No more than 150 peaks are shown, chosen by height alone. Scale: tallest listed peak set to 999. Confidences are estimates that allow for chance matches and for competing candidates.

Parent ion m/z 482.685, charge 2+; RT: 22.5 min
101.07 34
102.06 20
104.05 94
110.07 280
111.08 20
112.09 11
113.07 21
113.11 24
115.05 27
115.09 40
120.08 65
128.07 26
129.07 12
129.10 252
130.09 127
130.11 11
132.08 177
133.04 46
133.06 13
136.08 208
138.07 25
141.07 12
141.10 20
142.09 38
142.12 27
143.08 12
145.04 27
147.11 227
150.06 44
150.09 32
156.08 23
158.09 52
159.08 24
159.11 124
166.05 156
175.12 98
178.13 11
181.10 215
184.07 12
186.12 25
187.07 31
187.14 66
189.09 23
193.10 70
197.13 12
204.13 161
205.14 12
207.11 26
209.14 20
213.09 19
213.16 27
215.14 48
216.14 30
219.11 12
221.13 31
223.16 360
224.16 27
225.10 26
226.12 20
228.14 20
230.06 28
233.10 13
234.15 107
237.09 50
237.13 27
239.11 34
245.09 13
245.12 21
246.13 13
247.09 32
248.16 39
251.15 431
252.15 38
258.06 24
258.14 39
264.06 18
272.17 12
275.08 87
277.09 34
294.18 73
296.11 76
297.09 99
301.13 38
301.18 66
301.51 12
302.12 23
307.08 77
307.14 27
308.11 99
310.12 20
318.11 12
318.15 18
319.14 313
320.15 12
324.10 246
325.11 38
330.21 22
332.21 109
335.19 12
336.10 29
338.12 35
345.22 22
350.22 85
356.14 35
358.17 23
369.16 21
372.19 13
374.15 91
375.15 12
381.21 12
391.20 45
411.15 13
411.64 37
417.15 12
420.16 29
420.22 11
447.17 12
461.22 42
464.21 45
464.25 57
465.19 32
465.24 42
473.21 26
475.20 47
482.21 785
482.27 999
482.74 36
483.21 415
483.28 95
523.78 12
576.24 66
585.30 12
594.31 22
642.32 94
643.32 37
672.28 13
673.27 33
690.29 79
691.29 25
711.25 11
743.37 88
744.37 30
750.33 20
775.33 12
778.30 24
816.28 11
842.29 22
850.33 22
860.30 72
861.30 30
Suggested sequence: NC(cam)NTTHSM (0.90)
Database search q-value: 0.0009
Measured neutral mass: 963.355 Da
Cleavage: one end was not made by the enzyme
Fragment ions:
Imm-H	110.07
Imm-M	104.05
y3	374.15
b2	275.08
y6	690.29
y5	576.24
y2	237.09
y4	475.20
Imm-C(cam)	133.04
y1	150.06
y3-H2O	356.14
y6-NH3	673.27
a2	247.09
y6 13C	691.29
b2-NH3	258.06
Imm-H 13C	111.08
y6-H2O	672.28
y7-NH3²⁺	417.15
y3 13C	375.15
b6-NH3	711.25

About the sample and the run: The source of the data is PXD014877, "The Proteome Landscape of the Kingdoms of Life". Protease for the digest: trypsin. Instrument: Q Exactive, HCD.